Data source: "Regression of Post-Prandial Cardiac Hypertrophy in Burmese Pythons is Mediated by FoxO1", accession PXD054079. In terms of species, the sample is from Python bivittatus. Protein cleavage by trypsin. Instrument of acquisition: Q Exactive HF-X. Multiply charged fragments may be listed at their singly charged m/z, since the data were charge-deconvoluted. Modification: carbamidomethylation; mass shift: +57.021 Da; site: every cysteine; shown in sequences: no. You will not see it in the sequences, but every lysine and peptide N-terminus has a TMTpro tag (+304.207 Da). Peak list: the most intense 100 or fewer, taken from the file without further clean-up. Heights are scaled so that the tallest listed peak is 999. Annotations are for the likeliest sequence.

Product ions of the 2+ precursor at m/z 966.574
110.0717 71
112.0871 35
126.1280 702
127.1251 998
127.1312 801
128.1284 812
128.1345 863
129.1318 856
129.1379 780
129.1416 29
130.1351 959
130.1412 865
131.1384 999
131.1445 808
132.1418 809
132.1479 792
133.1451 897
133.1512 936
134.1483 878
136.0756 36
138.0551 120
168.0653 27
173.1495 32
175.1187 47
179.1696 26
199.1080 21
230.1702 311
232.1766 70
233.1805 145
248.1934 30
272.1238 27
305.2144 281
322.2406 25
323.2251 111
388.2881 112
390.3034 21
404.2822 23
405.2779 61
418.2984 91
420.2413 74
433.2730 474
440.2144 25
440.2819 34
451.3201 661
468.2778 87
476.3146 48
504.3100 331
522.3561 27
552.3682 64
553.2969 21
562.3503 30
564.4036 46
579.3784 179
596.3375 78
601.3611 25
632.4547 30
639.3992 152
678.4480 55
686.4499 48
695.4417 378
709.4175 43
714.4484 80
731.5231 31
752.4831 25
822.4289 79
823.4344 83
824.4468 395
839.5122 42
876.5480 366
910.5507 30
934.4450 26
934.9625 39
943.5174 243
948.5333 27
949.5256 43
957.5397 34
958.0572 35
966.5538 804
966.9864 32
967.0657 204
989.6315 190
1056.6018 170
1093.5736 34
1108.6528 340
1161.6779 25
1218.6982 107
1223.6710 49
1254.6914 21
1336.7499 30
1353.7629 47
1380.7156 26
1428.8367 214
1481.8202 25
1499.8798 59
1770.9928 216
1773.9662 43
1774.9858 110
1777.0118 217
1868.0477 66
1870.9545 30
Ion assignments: y1 +K = 451.3201, y2 +Q = 579.3784, y3 +V = 678.4480, y5 +PT = 876.5480, y6 +L = 989.6315, y8 +GD = 1161.6779, y9 +G = 1218.6982, y11 +PI = 1428.8367, y12 +A = 1499.8798, b1 +Q = 433.2730, b2 +A = 504.3100, b3 +P = 601.3611, b4 +I = 714.4484, b7 +GGD = 943.5174, b8 +L = 1056.6018, b10 +PT = 1254.6914, b11 +V = 1353.7629, b12 +Q = 1481.8202, y2-17 = 562.3503, b11-17 = 1336.7499, a1 = 405.2779, a2 = 476.3146, a4 = 686.4499, parent-17^2+ = 958.0572, int. PT = 199.1080, int. PIGGD = 440.2144, int. PIGGDL = 553.2969, cleaved tag = 305.2144, tag reporter = 126.1280, tag reporter = 127.1251, tag reporter = 127.1312, tag reporter = 128.1284, tag reporter = 128.1345, tag reporter = 129.1318, tag reporter = 129.1379, tag reporter = 129.1416, tag reporter = 130.1351, tag reporter = 130.1412, tag reporter = 131.1384, tag reporter = 131.1445, tag reporter = 132.1418, tag reporter = 132.1479, tag reporter = 133.1451, tag reporter = 133.1512, tag reporter = 134.1483
Peptide call: QAPIGGDLPTVQK - 99%
Calculated monoisotopic mass: 1931.1337 Da
Matched intensity: 77%
Backbone bonds with an ion: 10 of 12
Protein match: Dystrophin-like (LOC103067136, A0A9F2RDY5)
Protein positions: 102-114
Neutral mass: 1931.133 Da